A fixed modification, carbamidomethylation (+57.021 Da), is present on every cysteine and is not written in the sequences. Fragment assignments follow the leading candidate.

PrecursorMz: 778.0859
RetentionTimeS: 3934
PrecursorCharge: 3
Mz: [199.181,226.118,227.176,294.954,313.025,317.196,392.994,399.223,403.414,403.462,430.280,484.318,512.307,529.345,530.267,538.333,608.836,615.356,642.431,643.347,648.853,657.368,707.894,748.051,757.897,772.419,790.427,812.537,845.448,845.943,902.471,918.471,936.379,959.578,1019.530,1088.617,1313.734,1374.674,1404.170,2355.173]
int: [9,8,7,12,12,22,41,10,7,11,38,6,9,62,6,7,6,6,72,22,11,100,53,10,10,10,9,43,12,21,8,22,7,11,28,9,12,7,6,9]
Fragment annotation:
317.196,y3 +AAR
430.280,y4 +I
529.345,y5 +V
642.431,y6 +I
812.537,y8 +GL
959.578,y9 +M(ox)
1088.617,y10 +E
608.836,y11(2+) +Q
1313.734,y12 +P
657.368,y12(2+)
707.894,y13(2+) +T
845.448,y15(2+) +FQ
227.176,b2 +LL
399.223,b4 +DG
512.307,b5 +L
643.347,b6 +M
790.427,b7 +F
918.471,b8 +Q
1019.530,b9 +T
648.853,y12-NH3(2+)
902.471,y16-NH3(2+)
199.181,a2
615.356,a6
772.419,prec-NH3(3+)
226.118,PQ internal
845.943,y15(2+) isotope
Putative peptide: LLDGLMFQTPQEM(ox)GLIVIAAR
Probability: 0.99
Elemental formula: C104H174N26O30S2; Monoisotopic mass: 2331.2331 Da; Precursor mass error: +1.2 ppm; Cleavages seen: 15 of 20; Protein match: Biotin--protein ligase (HLCS, P50747); Protein positions: 481-501; Taxon: Homo sapiens; Stretches of unproven order: D3-G4, G14-L15, A19-R21

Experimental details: Species of origin: Homo sapiens. Protein cleavage by trypsin. The method of fragmentation was HCD.